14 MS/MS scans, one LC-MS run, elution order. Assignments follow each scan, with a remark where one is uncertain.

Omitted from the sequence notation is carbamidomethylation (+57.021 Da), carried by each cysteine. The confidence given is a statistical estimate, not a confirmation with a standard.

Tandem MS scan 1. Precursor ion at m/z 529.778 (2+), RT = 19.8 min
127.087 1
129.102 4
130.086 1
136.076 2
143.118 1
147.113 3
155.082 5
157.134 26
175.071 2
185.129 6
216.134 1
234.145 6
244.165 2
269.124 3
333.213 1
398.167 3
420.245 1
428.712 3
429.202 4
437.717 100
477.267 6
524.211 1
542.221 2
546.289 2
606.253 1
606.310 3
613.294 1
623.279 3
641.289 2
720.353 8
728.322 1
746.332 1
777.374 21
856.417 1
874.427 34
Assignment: AIPGNEGSVSK
Chance of being right: 99%
Annotation: 127.087 [int(PG-CO)] | 129.102 [y1-H2O] | 130.086 [y1-NH3] | 147.113 [y1] | 155.082 [int(PG)] | 157.134 [a2] | 185.129 [b2] | 216.134 [y2-H2O] | 234.145 [y2] | 269.124 [int(PGN)] | 333.213 [y3] | 398.167 [int(PGNE)] | 420.245 [y4] | 428.712 [y9-H2O^2] | 429.202 [y9-NH3^2] | 437.717 [y9^2] | 477.267 [y5] | 542.221 [int(PGNEGS)] | 606.310 [y6] | 720.353 [y7] | 777.374 [y8] | 856.417 [y9-H2O] | 874.427 [y9]

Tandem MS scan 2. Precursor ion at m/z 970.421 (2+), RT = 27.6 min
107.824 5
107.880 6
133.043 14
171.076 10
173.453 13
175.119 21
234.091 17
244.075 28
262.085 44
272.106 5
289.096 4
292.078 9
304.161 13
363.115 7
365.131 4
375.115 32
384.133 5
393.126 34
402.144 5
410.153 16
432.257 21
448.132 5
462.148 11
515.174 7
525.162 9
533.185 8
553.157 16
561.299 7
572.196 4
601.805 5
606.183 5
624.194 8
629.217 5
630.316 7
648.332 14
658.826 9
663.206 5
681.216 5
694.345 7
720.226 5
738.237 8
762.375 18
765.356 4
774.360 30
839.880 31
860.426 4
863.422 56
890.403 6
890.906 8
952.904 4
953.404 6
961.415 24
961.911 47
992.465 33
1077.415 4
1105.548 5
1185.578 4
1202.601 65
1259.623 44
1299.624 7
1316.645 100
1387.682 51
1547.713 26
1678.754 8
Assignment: CTMCAGGPLETNSEKER
Chance of being right: 99%
Annotation: 133.043 [a1] | 175.119 [y1] | 234.091 [a2] | 244.075 [b2-H2O] | 262.085 [b2] | 289.096 [int(CAG)] | 292.078 [int(MC)] | 304.161 [y2] | 363.115 [int(MCA)] | 365.131 [a3] | 375.115 [b3-H2O] | 393.126 [b3] | 432.257 [y3] | 525.162 [a4] | 553.157 [b4] | 561.299 [y4] | 601.805 [y10^2] | 606.183 [b5-H2O] | 624.194 [b5] | 630.316 [y11^2] | 648.332 [y5] | 658.826 [y12^2] | 663.206 [b6-H2O] | 681.216 [b6] | 694.345 [y13^2] | 720.226 [b7-H2O] | 738.237 [b7] | 762.375 [y6] | 765.356 [y14-H2O^2] | 774.360 [y14^2] | 839.880 [y15^2] | 863.422 [y7] | 890.403 [y16^2] | 890.906 [y16^2+i] | 961.415 [precursor-H2O^2] | 961.911 [precursor-NH3^2] | 992.465 [y8] | 1077.415 [b10] | 1105.548 [y9] | 1185.578 [y10-NH3] | 1202.601 [y10] | 1259.623 [y11] | 1299.624 [y12-NH3] | 1316.645 [y12] | 1387.682 [y13] | 1547.713 [y14] | 1678.754 [y15]

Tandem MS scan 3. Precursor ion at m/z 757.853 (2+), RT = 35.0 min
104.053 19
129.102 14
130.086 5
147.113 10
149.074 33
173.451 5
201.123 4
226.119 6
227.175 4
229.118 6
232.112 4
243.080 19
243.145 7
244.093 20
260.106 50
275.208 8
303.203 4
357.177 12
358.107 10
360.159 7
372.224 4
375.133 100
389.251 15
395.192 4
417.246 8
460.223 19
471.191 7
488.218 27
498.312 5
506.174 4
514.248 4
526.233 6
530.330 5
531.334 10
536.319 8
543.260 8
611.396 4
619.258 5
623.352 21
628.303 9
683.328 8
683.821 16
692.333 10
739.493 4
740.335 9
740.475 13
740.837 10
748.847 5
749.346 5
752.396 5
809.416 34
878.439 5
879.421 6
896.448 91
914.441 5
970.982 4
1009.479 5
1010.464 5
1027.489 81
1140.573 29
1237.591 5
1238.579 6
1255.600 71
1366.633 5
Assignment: MQDLMSGESFNKK
Chance of being right: 99%
Annotation: 104.053 [Imm-M] | 129.102 [y1-H2O] | 130.086 [y1-NH3] | 147.113 [y1] | 201.123 [int(DL-CO)] | 229.118 [int(DL)] | 232.112 [a2] | 243.080 [b2-NH3] | 243.145 [int(NK)] | 244.093 [int(QD)] | 260.106 [b2] | 275.208 [y2] | 357.177 [int(QDL)] | 358.107 [b3-NH3] | 360.159 [int(DLM)] | 372.224 [y3-NH3] | 375.133 [b3] | 389.251 [y3] | 460.223 [a4] | 471.191 [b4-NH3] | 488.218 [b4] | 514.248 [y9^2] | 536.319 [y4] | 619.258 [b5] | 623.352 [y5] | 628.303 [y11^2] | 683.328 [y12-H2O^2] | 683.821 [y12-NH3^2] | 692.333 [y12^2] | 748.847 [precursor-H2O^2] | 749.346 [precursor-NH3^2] | 752.396 [y6] | 809.416 [y7] | 878.439 [y8-H2O] | 879.421 [y8-NH3] | 896.448 [y8] | 1009.479 [y9-H2O] | 1010.464 [y9-NH3] | 1027.489 [y9] | 1140.573 [y10] | 1237.591 [y11-H2O] | 1238.579 [y11-NH3] | 1255.600 [y11] | 1366.633 [y12-NH3]

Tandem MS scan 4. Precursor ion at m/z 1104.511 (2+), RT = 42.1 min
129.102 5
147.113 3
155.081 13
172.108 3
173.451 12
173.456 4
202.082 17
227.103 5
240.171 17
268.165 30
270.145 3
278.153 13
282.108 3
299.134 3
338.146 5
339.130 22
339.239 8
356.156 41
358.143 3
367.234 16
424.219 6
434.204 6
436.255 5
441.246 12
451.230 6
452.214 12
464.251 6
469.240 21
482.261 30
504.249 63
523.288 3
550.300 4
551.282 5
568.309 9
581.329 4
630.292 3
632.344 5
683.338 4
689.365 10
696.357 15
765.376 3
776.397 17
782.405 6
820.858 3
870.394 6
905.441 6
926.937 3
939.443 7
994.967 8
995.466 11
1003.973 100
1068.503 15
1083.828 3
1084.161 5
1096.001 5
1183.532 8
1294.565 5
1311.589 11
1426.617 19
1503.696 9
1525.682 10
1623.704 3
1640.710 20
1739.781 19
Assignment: SNPGIVDVDQDYESGKPEMK
Chance of being right: 99%
Annotation: 129.102 [y1-H2O] | 147.113 [y1] | 155.081 [int(PG)] | 202.082 [b2] | 227.103 [int(PE)] | 268.165 [int(PGI)] | 278.153 [y2] | 282.108 [b3-NH3] | 299.134 [b3] | 338.146 [b4-H2O] | 339.130 [b4-NH3] | 356.156 [b4] | 358.143 [int(PEM)] | 367.234 [int(PGIV)] | 441.246 [a5] | 451.230 [b5-H2O] | 452.214 [b5-NH3] | 469.240 [b5] | 482.261 [int(PGIVD)] | 504.249 [y4] | 550.300 [b6-H2O] | 551.282 [b6-NH3] | 568.309 [b6] | 581.329 [int(PGIVDV)] | 632.344 [y5] | 683.338 [b7] | 689.365 [y6] | 765.376 [b8-NH3] | 776.397 [y7] | 782.405 [b8] | 820.858 [y14^2] | 870.394 [y15^2] | 905.441 [y8] | 926.937 [y16^2] | 994.967 [y18-H2O^2] | 995.466 [y18-NH3^2] | 1003.973 [y18^2] | 1068.503 [y9] | 1096.001 [precursor-NH3^2] | 1183.532 [y10] | 1294.565 [y11-NH3] | 1311.589 [y11] | 1426.617 [y12] | 1525.682 [y13] | 1640.710 [y14] | 1739.781 [y15]

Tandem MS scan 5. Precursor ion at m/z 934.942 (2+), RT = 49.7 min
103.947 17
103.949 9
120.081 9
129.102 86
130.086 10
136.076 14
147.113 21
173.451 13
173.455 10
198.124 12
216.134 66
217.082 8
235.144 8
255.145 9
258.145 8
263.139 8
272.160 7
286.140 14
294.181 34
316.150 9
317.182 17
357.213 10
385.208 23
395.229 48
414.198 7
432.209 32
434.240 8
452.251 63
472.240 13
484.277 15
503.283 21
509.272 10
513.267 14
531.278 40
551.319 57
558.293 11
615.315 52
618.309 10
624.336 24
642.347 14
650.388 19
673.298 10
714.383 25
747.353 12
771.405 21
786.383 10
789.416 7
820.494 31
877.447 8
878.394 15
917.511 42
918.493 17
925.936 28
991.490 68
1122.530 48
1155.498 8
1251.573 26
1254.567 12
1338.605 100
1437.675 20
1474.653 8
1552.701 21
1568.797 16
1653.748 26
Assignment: SKTDVSEMGGYVGYTFK
Chance of being right: 99%
Annotation: 120.081 [Imm-F] | 129.102 [y1-H2O] | 130.086 [y1-NH3] | 136.076 [Imm-Y] | 147.113 [y1] | 198.124 [b2-H2O] | 216.134 [b2] | 217.082 [int(TD)] | 235.144 [int(YV-CO)] | 263.139 [int(YV)] | 294.181 [y2] | 316.150 [int(TDV)] | 317.182 [b3] | 395.229 [y3] | 414.198 [b4-H2O] | 432.209 [b4] | 503.283 [a5] | 513.267 [b5-H2O] | 531.278 [b5] | 558.293 [y4] | 615.315 [y5] | 618.309 [b6] | 714.383 [y6] | 747.353 [b7] | 877.447 [y7] | 878.394 [b8] | 925.936 [precursor-H2O^2] | 991.490 [y9] | 1122.530 [y10] | 1155.498 [b11] | 1251.573 [y11] | 1254.567 [b12] | 1338.605 [y12] | 1437.675 [y13] | 1474.653 [b14] | 1552.701 [y14] | 1653.748 [y15]

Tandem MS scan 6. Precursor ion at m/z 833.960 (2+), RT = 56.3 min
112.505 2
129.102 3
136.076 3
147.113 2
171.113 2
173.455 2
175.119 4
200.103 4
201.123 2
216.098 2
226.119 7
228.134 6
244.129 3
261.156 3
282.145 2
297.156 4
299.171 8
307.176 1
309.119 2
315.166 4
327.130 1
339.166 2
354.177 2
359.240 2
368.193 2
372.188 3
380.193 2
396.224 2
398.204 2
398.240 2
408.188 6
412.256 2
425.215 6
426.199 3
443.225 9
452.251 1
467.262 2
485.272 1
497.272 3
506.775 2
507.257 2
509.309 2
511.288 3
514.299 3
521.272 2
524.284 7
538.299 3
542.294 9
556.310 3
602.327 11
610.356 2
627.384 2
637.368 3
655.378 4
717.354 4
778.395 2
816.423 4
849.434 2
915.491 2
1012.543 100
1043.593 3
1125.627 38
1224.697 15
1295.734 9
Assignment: GSVQAVLPVVDNEAIR
Chance of being right: 99%
Annotation: 171.113 [int(AV)] | 175.119 [y1] | 200.103 [int(QA)] | 226.119 [b3-H2O] | 228.134 [int(VQ)] | 244.129 [b3] | 297.156 [int(SVQ-H2O)] | 299.171 [int(VQA)] | 315.166 [int(SVQ)] | 354.177 [b4-H2O] | 359.240 [y3] | 372.188 [b4] | 398.240 [int(VQAV)] | 412.256 [int(QAVL)] | 425.215 [b5-H2O] | 426.199 [b5-NH3] | 443.225 [b5] | 506.775 [y9^2] | 514.299 [a6] | 524.284 [b6-H2O] | 542.294 [b6] | 602.327 [y5] | 627.384 [a7] | 637.368 [b7-H2O] | 655.378 [b7] | 717.354 [y6] | 816.423 [y7] | 915.491 [y8] | 1012.543 [y9] | 1125.627 [y10] | 1224.697 [y11] | 1295.734 [y12]

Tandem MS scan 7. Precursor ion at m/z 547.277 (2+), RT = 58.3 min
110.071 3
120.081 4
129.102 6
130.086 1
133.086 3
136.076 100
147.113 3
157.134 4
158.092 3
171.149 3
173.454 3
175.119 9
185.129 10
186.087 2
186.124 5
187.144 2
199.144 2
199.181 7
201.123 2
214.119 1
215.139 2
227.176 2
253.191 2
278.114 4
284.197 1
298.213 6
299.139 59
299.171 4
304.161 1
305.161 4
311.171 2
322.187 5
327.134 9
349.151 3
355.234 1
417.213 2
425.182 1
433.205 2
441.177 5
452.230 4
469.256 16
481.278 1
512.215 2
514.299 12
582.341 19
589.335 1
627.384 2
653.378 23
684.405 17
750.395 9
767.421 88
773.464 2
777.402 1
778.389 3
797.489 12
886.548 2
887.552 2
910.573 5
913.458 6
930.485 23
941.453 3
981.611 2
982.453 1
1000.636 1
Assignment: YYNALFFR
Chance of being right: 99%
Annotation: 120.081 [Imm-F] | 136.076 [Imm-Y] | 158.092 [y1-NH3] | 175.119 [y1] | 186.087 [int(NA)] | 278.114 [int(YN)] | 299.139 [a2] | 299.171 [int(NAL)] | 305.161 [y2-NH3] | 322.187 [y2] | 327.134 [b2] | 349.151 [int(YNA)] | 441.177 [b3] | 452.230 [y3-NH3] | 469.256 [y3] | 512.215 [b4] | 582.341 [y4] | 653.378 [y5] | 750.395 [y6-NH3] | 767.421 [y6] | 913.458 [y7-NH3] | 930.485 [y7]
Likely co-fragmented peptide: IAIIGLPNVGK, charge 2, m/z 547.85; its peaks: 147.113 [y1] | 185.129 [b2] | 298.213 [b3] | 514.299 [y5] | 627.384 [y6] | 684.405 [y7] | 797.489 [y8] | 910.573 [y9] | 981.611 [y10]

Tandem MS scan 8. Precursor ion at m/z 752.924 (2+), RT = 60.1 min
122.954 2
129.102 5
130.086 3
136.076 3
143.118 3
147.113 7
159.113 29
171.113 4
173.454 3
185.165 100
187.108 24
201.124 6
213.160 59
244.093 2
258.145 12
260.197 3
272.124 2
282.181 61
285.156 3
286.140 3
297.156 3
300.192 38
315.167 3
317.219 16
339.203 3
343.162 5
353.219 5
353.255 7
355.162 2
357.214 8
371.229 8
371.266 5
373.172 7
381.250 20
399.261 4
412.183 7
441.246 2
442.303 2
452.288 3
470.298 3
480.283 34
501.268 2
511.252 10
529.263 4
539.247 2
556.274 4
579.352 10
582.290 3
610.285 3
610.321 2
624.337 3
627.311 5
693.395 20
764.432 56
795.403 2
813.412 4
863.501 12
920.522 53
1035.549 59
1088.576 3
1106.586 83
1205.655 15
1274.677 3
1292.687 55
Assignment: VISVADGVANVYGLK
Chance of being right: 99%
Annotation: 129.102 [y1-H2O] | 130.086 [y1-NH3] | 136.076 [Imm-Y] | 143.118 [int(VA-CO)] | 147.113 [y1] | 159.113 [int(SV-CO)] | 171.113 [int(VA)] | 185.165 [a2] | 187.108 [int(SV)] | 201.124 [int(IS)] | 213.160 [b2] | 244.093 [int(ADG)] | 258.145 [int(SVA)] | 260.197 [y2] | 272.124 [int(DGV)] | 282.181 [b3-H2O] | 285.156 [int(VAN)] | 286.140 [int(VAD)] | 300.192 [b3] | 317.219 [y3] | 343.162 [int(VADG)] | 371.229 [int(ISVA)] | 371.266 [a4] | 373.172 [int(SVAD)] | 381.250 [b4-H2O] | 399.261 [b4] | 442.303 [a5] | 452.288 [b5-H2O] | 470.298 [b5] | 480.283 [y4] | 579.352 [y5] | 624.337 [b7-H2O] | 693.395 [y6] | 764.432 [y7] | 863.501 [y8] | 920.522 [y9] | 1035.549 [y10] | 1088.576 [y11-H2O] | 1106.586 [y11] | 1205.655 [y12] | 1274.677 [y13-H2O] | 1292.687 [y13]

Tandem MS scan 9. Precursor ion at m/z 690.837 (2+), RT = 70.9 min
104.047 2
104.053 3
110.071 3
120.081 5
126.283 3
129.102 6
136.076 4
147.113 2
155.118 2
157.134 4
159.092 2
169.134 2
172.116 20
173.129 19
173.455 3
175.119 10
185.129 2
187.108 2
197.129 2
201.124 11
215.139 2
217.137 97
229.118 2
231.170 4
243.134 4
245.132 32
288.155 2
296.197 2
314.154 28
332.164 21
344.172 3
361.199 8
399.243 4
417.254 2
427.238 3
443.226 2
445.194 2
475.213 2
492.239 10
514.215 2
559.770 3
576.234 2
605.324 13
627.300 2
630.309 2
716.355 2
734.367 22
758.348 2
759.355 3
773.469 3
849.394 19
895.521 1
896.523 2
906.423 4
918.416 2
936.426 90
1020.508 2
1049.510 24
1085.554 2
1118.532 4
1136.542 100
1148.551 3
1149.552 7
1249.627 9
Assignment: MLSISDELMWR
Chance of being right: 99%
Annotation: 104.053 [Imm-M] | 159.092 [Imm-W] | 173.129 [int(LS-CO)] | 175.119 [y1] | 201.124 [int(LS)] | 215.139 [int(EL-CO)] | 217.137 [a2] | 243.134 [int(EL)] | 245.132 [b2] | 288.155 [int(SIS)] | 314.154 [b3-H2O] | 332.164 [b3] | 344.172 [y2-NH3] | 361.199 [y2] | 427.238 [b4-H2O] | 445.194 [int(ISDE)] | 475.213 [y3-NH3] | 492.239 [y3] | 559.770 [y9-H2O^2] | 605.324 [y4] | 716.355 [y5-H2O] | 734.367 [y5] | 849.394 [y6] | 918.416 [y7-H2O] | 936.426 [y7] | 1049.510 [y8] | 1118.532 [y9-H2O] | 1136.542 [y9] | 1249.627 [y10]

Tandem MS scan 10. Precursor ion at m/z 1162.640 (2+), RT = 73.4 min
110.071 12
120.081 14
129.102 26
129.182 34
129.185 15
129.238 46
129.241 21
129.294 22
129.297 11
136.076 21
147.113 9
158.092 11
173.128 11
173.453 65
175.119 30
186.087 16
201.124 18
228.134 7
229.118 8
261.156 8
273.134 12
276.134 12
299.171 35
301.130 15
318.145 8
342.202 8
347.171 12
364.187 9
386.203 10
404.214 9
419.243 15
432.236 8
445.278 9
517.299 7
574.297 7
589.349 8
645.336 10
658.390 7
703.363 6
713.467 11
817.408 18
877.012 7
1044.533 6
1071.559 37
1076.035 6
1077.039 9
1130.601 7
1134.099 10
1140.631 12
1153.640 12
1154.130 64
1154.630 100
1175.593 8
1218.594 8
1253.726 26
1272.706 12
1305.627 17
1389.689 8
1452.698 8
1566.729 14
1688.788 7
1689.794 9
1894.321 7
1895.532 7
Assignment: RFQPVTVNEPSINEALQILR
Chance of being right: 60%
Annotation: 120.081 [Imm-F] | 158.092 [y1-NH3] | 175.119 [y1] | 432.236 [b3] | 713.467 [y6] | 1071.559 [b9] | 1153.640 [precursor-H2O^2] | 1154.130 [precursor-NH3^2] | 1154.630 [precursor-NH3^2+i] | 1253.726 [y11]

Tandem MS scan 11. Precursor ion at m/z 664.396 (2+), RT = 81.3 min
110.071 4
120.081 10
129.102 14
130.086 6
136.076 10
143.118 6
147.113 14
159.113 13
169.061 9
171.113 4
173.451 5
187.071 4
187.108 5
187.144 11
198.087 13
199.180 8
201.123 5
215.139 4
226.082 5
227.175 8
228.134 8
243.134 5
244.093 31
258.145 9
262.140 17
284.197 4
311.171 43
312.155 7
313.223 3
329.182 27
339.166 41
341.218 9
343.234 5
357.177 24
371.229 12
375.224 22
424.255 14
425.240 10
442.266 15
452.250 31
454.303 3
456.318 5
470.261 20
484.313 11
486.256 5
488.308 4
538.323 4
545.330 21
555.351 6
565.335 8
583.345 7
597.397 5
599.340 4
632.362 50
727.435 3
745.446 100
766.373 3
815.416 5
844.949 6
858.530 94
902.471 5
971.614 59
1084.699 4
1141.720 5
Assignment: EGGLLILSGILDK
Chance of being right: 99%
Annotation: 129.102 [y1-H2O] | 130.086 [y1-NH3] | 143.118 [int(GL-CO)] | 147.113 [y1] | 169.061 [b2-H2O] | 171.113 [int(GL)] | 187.071 [b2] | 199.180 [int(LL-CO)] | 201.123 [int(LS)] | 226.082 [b3-H2O] | 227.175 [int(LL)] | 228.134 [int(GGL)] | 244.093 [b3] | 258.145 [int(LSG)] | 262.140 [y2] | 284.197 [int(GLL)] | 329.182 [a4] | 339.166 [b4-H2O] | 341.218 [int(GGLL)] | 357.177 [b4] | 371.229 [int(ILSG)] | 375.224 [y3] | 442.266 [a5] | 452.250 [b5-H2O] | 470.261 [b5] | 488.308 [y4] | 545.330 [y5] | 555.351 [a6] | 565.335 [b6-H2O] | 583.345 [b6] | 632.362 [y6] | 727.435 [y7-H2O] | 745.446 [y7] | 858.530 [y8] | 971.614 [y9] | 1084.699 [y10] | 1141.720 [y11]

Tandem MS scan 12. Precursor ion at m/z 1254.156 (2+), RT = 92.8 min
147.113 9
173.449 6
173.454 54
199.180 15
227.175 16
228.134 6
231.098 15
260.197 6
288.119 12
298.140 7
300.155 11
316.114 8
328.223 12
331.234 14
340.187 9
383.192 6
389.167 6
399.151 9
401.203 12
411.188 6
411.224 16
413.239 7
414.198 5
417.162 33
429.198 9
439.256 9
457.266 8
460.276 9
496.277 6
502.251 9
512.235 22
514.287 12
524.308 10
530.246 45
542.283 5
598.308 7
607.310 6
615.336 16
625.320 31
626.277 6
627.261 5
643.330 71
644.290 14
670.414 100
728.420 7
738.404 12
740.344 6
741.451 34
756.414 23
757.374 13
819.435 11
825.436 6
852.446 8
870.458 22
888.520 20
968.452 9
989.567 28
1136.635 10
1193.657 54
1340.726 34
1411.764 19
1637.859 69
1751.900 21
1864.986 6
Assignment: IITEGEINPEAFGFTFAPLEAIK
Chance of being right: 99%
Annotation: 147.113 [y1] | 199.180 [a2] | 227.175 [b2] | 228.134 [int(IN)] | 231.098 [int(TE)] | 260.197 [y2] | 288.119 [int(TEG)] | 298.140 [int(PEA)] | 300.155 [int(GEI)] | 316.114 [int(EGE)] | 328.223 [b3] | 331.234 [y3] | 340.187 [int(PLE)] | 401.203 [int(ITEG)] | 411.224 [int(APLE)] | 414.198 [int(GEIN)] | 417.162 [int(TEGE)] | 429.198 [int(EGEI)] | 439.256 [b4-H2O] | 457.266 [b4] | 460.276 [y4] | 496.277 [b5-H2O] | 514.287 [b5] | 524.308 [int(PLEAI)] | 615.336 [a6] | 625.320 [b6-H2O] | 643.330 [b6] | 670.414 [y6] | 728.420 [a7] | 738.404 [b7-H2O] | 741.451 [y7] | 756.414 [b7] | 819.435 [y15^2] | 852.446 [b8-H2O] | 870.458 [b8] | 888.520 [y8] | 989.567 [y9] | 1136.635 [y10] | 1193.657 [y11] | 1340.726 [y12] | 1411.764 [y13] | 1637.859 [y15] | 1751.900 [y16] | 1864.986 [y17]

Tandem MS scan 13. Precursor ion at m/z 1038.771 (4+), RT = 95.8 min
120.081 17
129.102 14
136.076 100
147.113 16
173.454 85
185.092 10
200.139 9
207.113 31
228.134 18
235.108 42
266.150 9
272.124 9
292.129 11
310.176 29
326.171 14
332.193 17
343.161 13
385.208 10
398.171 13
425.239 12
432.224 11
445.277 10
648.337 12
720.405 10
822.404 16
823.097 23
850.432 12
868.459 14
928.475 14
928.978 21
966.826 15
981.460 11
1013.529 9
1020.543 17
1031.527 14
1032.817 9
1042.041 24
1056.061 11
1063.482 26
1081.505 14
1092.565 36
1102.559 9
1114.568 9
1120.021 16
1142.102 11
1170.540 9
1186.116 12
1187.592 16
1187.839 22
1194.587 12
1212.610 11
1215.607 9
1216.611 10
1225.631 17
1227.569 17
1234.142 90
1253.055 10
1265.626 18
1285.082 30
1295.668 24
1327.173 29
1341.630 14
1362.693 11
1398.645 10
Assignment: AYYPDLVMAGLAYAGEPSVTGGLGVANLWTHQEFQINAK
Chance of being right: 99%
Annotation: 120.081 [Imm-F] | 129.102 [y1-H2O] | 136.076 [Imm-Y] | 147.113 [y1] | 185.092 [int(PS)] | 200.139 [y2-H2O] | 207.113 [a2] | 228.134 [int(NL)] | 235.108 [b2] | 292.129 [int(YAG)] | 326.171 [int(PDL)] | 332.193 [y3] | 385.208 [int(PSVT)] | 398.171 [b3] | 425.239 [int(PDLV)] | 445.277 [y4] | 720.405 [y6] | 822.404 [b7] | 823.097 [y23^3] | 850.432 [y14^2] | 928.475 [y16^2] | 928.978 [y16^2+i] | 1013.529 [y18^2] | 1042.041 [y19^2] | 1081.505 [b10] | 1092.565 [y20^2] | 1114.568 [y9] | 1142.102 [y21^2] | 1194.587 [b11] | 1215.607 [y10] | 1216.611 [y10+i] | 1225.631 [y23-NH3^2] | 1234.142 [y23^2] | 1265.626 [b12] | 1327.173 [y25^2] | 1362.693 [y26^2]

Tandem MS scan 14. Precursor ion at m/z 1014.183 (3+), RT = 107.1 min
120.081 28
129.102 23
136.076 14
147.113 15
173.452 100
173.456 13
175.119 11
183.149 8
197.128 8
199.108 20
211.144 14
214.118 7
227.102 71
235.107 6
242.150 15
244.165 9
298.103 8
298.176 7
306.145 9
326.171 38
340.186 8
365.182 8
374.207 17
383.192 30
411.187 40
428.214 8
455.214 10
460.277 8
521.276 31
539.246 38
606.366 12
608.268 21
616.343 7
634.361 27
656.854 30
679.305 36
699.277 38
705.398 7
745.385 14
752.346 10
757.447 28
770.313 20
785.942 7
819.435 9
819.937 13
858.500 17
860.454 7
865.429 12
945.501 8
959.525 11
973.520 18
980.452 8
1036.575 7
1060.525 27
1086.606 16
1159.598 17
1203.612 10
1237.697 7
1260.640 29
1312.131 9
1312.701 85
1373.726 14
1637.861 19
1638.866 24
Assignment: [Gln->pyro-Glu]-QDALQCAPLYFLPEVPELDTPTVAEIK
Chance of being right: 99%
Annotation: 120.081 [Imm-F] | 129.102 [y1-H2O] | 136.076 [Imm-Y] | 147.113 [y1] | 298.103 [b3] | 298.176 [int(PTV)] | 326.171 [int(PEV)] | 340.186 [int(LPE)] | 374.207 [int(PLY)] | 383.192 [a4] | 411.187 [b4] | 428.214 [int(DALQ)] | 455.214 [int(EVPE)] | 460.277 [y4] | 521.276 [int(PLYF)] | 539.246 [b5] | 634.361 [int(PLYFL)] | 656.854 [y12^2] | 699.277 [b6] | 757.447 [y7] | 770.313 [b7] | 819.435 [y15^2] | 819.937 [y15^2+i] | 858.500 [y8] | 973.520 [y9] | 980.452 [b9] | 1086.606 [y10] | 1312.701 [y12] | 1637.861 [y15] | 1638.866 [y15+i]

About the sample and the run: The study's record names Sulfurospirillum multivorans and Sulfurospirillum cavolei NBRC 109482. Recorded for this sample: material: cells; extract: crude extract, short SDS gel cleanup. Digest: trypsin. Fragmentation was carried out by HCD, with Orbitrap Fusion as the instrument.